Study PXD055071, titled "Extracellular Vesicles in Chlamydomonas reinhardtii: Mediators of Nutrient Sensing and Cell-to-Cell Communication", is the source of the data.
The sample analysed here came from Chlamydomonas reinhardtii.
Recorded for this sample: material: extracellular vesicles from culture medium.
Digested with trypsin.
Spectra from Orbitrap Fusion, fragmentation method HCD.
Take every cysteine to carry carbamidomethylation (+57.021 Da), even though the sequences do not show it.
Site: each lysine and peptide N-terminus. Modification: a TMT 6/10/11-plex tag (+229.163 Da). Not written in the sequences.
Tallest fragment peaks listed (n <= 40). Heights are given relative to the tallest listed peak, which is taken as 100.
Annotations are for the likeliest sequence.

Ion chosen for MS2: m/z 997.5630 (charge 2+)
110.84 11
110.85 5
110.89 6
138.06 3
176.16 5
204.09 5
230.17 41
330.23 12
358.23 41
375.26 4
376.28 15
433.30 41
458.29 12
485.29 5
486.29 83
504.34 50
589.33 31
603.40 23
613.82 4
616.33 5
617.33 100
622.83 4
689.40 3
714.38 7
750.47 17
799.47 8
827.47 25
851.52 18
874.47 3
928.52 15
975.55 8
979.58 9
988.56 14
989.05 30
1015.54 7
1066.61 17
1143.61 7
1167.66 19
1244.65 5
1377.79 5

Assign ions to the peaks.
230.17: intact tag; 330.23: a1; 358.23: b1; 376.28: y1; 433.30: y2; 458.29: a2; 486.29: b2; 504.34: y3; 589.33: a3; 603.40: y4; 617.33: b3; 689.40: y11²⁺; 714.38: b4; 750.47: y5; 799.47: a5; 827.47: b5; 851.52: y6; 928.52: b6; 979.58: y7; 988.56: prec-H2O²⁺; 989.05: prec-NH3²⁺; 1015.54: b7; 1066.61: y8; 1143.61: b8; 1167.66: y9; 1244.65: b9; 1377.79: y11

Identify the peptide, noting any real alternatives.
#1 QQMPITSQTFVAGK (prob. 99%)

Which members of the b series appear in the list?
b1, b2, b3, b4, b5, b6, b7, b8 and b9.

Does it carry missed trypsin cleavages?
Missed sites: 0.